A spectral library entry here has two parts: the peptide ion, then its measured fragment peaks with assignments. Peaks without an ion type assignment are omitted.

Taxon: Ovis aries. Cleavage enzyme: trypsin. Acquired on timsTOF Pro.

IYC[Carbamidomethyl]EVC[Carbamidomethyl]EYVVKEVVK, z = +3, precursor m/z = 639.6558
(1252.675;0.35) = y10
(1092.633;0.19) = y9
(963.569;0.48) = y8
(820.904;0.73) = y13++
(782.524;0.30) = y7-H2O
(740.888;0.47) = y12++
(676.367;0.27) = y11++
(618.315;0.12) = y10-NH3++
(602.381;0.27) = y5
(566.229;0.20) = b4
(552.215;0.44) = int YC[Carbamidomethyl]EV
(482.293;0.25) = y8++
(474.297;0.20) = y4
(389.148;1.00) = int C[Carbamidomethyl]EV
(345.252;0.18) = y3
Confidence: very strong

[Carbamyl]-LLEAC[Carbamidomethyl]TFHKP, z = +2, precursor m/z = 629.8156
(1102.532;0.48) = y9
(989.449;0.71) = y8
(860.412;0.94) = y7
(789.379;0.61) = y6
(551.772;0.86) = y9++
(546.218;0.63) = int C[Carbamidomethyl]TFH
(528.294;1.00) = y4
(495.232;0.60) = y8++
(470.257;0.22) = b4
(409.154;0.40) = int C[Carbamidomethyl]TF
(399.229;0.27) = b3
(386.184;0.36) = y6-H2O++
(270.182;0.90) = b2
(244.167;0.30) = y2
Confidence: strong

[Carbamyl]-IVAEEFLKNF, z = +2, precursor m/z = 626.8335
(1096.578;0.08) = y9
(997.512;0.23) = y8
(980.477;0.18) = y8-NH3
(779.416;0.10) = y6-H2O
(585.287;1.00) = b5
(477.195;0.10) = int AEEF
(456.245;0.18) = b4
(408.222;0.56) = y3
(406.159;0.36) = int EEF
(391.203;0.29) = y3-NH3
(389.253;0.09) = int FLK
(330.131;0.32) = int AEE
(327.200;0.79) = b3
(300.156;0.21) = int VAE
(263.100;0.31) = y2-NH3
(256.167;0.49) = b2
Confidence: strong

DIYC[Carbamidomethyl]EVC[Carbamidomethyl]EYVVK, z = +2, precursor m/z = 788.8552
(1348.599;0.22) = y10
(1232.466;0.06) = b9
(1185.525;1.00) = y9
(1025.500;0.79) = y8
(896.453;0.34) = y7
(797.386;0.86) = y6
(780.317;0.13) = b6
(779.364;0.07) = y6-H2O
(681.252;0.18) = b5
(674.801;0.67) = y10++
(637.355;0.25) = y5
(593.266;0.33) = y9++
(584.757;0.16) = y9-NH3++
(584.267;0.19) = y9-H2O++
(552.212;0.45) = b4
(534.201;0.07) = b4-H2O
(508.310;0.20) = y4
(453.146;0.45) = int YC[Carbamidomethyl]E
(392.183;0.32) = b3
(345.250;0.20) = y3
(324.103;0.31) = int YC[Carbamidomethyl]
(246.177;0.10) = y2
(229.116;0.30) = b2
(201.124;0.17) = a2
Confidence: very strong